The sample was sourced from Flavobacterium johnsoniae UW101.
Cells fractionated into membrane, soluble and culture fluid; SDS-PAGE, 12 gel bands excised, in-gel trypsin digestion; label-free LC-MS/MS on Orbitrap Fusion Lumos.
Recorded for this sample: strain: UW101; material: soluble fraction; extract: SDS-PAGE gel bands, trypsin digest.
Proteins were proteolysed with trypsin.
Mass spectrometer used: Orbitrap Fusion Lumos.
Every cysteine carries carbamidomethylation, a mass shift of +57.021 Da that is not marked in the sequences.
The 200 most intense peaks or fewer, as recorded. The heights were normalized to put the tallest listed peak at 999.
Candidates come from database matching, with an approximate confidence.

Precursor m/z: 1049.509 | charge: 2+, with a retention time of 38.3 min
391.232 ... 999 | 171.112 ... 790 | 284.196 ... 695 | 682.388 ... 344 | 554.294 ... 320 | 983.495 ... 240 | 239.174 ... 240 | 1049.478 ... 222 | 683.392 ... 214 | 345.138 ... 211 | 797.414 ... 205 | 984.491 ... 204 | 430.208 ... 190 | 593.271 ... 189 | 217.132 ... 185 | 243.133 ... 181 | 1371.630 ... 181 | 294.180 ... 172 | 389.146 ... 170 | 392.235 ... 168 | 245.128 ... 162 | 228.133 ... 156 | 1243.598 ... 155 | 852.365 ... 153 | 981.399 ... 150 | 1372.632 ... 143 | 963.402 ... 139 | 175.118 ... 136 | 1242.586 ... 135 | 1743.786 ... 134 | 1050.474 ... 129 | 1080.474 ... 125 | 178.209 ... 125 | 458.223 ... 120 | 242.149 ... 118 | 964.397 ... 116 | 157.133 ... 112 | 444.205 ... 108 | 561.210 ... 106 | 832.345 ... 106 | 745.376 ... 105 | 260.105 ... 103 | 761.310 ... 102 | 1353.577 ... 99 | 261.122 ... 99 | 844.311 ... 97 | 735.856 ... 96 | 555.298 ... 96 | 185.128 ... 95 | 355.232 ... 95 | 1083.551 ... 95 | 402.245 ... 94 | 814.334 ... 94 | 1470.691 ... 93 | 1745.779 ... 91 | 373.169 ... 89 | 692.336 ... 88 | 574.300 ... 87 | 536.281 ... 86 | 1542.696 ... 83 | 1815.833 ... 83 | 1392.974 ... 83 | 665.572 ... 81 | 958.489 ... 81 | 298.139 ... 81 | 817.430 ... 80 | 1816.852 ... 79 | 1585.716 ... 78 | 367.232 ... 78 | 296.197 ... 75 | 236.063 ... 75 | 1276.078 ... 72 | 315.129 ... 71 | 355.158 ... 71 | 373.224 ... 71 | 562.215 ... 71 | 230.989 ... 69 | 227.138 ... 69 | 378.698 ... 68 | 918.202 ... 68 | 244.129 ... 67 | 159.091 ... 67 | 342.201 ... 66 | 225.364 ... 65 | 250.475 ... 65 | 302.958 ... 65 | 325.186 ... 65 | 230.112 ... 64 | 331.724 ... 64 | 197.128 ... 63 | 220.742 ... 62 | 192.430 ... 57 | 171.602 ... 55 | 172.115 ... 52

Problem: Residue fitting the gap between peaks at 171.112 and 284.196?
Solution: The distance between the peaks is 113.084, which fits the residue mass of leucine or isoleucine (L/I), 113.084.

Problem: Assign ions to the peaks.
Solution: 157.133 int LA-CO; 159.091 imm. W; 171.112 b2; 172.115 b2 13C; 185.128 int LA; 217.132 int PF-CO; 230.112 int AGT; 242.149 int LAG; 244.129 int DK; 245.128 int PF; 260.105 int CV; 261.122 int YP; 284.196 b3; 294.180 y2; 345.138 int AGTD; 355.232 b4; 373.169 int GTDV; 373.224 y3-H2O; 389.146 int VEC; 391.232 y3; 392.235 y3 13C; 430.208 int WDK; 536.281 y4-H2O; 554.294 y4; 555.298 y4 13C; 561.210 int CVWD; 562.215 int CVWD 13C; 593.271 int WDKY; 682.388 y5; 683.392 y5 13C; 735.856 y11++; 797.414 y6; 983.495 y7; 984.491 y7 13C; 1242.586 y9; 1243.598 y9 13C; 1371.630 y10; 1372.632 y10 13C; 1470.691 y11; 1585.716 y12; 1743.786 y14

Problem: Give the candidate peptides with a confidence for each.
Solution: AVLAGTDVECVWDKYPFK, 99%

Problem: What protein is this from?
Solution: Candidate beta-xylosidase Glycoside hydrolase family 3 (Fjoh_3874, A5FD30), residues 292 to 309.